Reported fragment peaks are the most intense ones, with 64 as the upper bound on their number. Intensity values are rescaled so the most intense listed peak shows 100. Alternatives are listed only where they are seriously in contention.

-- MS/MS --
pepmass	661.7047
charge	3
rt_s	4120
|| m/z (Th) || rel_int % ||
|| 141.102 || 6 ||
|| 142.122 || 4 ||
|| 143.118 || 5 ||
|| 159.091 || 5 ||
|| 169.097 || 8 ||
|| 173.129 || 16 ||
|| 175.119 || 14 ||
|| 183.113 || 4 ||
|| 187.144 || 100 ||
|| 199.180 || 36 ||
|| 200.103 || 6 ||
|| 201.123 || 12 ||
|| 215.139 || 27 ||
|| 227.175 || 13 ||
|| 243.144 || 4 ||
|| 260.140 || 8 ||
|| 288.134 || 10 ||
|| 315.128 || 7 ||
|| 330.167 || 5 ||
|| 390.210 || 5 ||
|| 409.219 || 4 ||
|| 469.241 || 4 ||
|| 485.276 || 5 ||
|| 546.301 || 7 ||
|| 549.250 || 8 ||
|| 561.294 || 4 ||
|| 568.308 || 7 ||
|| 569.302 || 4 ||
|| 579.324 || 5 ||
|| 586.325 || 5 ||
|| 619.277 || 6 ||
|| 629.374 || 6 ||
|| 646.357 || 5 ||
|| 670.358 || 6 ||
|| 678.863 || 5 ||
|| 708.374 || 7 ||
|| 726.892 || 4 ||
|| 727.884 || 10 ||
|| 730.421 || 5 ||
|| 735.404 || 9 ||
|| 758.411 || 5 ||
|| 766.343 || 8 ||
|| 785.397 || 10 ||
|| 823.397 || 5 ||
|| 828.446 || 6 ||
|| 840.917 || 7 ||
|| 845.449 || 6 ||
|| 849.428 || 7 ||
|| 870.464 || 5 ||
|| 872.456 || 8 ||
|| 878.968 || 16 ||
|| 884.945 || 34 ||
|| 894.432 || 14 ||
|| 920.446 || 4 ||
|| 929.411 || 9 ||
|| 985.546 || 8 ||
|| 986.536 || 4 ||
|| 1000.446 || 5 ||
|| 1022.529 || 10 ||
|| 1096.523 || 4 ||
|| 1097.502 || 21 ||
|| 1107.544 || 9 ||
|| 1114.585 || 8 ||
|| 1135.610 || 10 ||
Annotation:
mz,ion
175.119,y1 +R
629.374,y5
758.411,y6 +E
872.456,y7 +N
985.546,y8 +L
1114.585,y9 +E
678.863,y11++ +NK
735.404,y12++ +L
828.446,y13++ +W
878.968,y14++ +T
227.175,b2 +LI
670.358,y11-NH3++
726.892,y12-NH3++
870.464,y14-NH3++
199.180,a2
159.091,imm. W
Candidate: LITWLNKELNENQLVR 0.99
Modified residues: none
Calculated monoisotopic mass: 1982.0949 Da
Cleavages seen: 10 of 15
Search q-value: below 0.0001
Protein match: Spindle assembly abnormal protein 6 homolog (SASS6, Q6UVJ0)
Protein positions: 470-485
Order not shown by the fragments: N6-K7, N12-V15
Further peaks fit a co-eluting peptide: TVTNAVVTVPAYFNDSQR, 3+, precursor 661.34. Ions: b2 201.123, y3 390.210, y5 619.277, y6 766.343, y7 929.411, y8 1000.446, y9 1097.502

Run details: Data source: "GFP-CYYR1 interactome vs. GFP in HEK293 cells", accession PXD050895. Taxonomy: Homo sapiens. Conditions of this sample: strain: HEK293; material: cell lysate; extract: GFP-Trap affinity pull-down. Digestion was done with trypsin. Spectra were recorded on Q Exactive HF-X using HCD fragmentation.